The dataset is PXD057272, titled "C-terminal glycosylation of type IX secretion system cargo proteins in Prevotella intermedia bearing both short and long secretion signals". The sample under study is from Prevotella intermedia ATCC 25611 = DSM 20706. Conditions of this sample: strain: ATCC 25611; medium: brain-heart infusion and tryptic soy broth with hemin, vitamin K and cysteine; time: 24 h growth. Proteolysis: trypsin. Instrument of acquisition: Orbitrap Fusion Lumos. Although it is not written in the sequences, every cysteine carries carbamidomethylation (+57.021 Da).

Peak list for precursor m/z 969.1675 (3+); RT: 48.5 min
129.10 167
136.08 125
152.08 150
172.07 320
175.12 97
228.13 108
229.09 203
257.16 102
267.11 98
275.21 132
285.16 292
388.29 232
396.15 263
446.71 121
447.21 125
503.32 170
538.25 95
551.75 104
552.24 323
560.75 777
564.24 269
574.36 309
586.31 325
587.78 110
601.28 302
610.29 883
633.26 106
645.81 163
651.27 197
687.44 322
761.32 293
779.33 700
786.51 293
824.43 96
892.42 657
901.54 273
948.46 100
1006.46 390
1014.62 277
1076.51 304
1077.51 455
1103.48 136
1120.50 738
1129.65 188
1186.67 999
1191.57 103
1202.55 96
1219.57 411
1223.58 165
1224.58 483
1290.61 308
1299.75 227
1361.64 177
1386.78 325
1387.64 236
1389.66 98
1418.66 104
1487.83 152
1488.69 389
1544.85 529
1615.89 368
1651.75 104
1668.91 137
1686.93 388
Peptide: (ac)-HSEPASQINNVAAGTSLGDLDVLADLKK
P(correct): 0.45
Other possibilities: none close
Fragment annotation: y1-H2O (129.10) | a1 (152.08) | internal IN (228.13) | internal NN (229.09) | b2 (267.11) | y2 (275.21) | internal NVA (285.16) | y3 (388.29) | b3 (396.15) | b8^2 (446.71) | b8^2+i (447.21) | y4 (503.32) | b10-H2O^2 (551.75) | b10-NH3^2 (552.24) | b10^2 (560.75) | b5 (564.24) | y5 (574.36) | b11-H2O^2 (601.28) | b11^2 (610.29) | b6-H2O (633.26) | b12^2 (645.81) | b6 (651.27) | y6 (687.44) | b7-H2O (761.32) | b7 (779.33) | y7 (786.51) | b8 (892.42) | y8 (901.54) | b9 (1006.46) | y9 (1014.62) | b10-NH3 (1103.48) | b10 (1120.50) | y10 (1129.65) | y11 (1186.67) | a11 (1191.57) | b11-NH3 (1202.55) | b11 (1219.57) | b12 (1290.61) | y12 (1299.75) | b13 (1361.64) | y13 (1386.78) | b14 (1418.66) | y14 (1487.83) | y15 (1544.85) | y16 (1615.89) | y17-H2O (1668.91) | y17 (1686.93)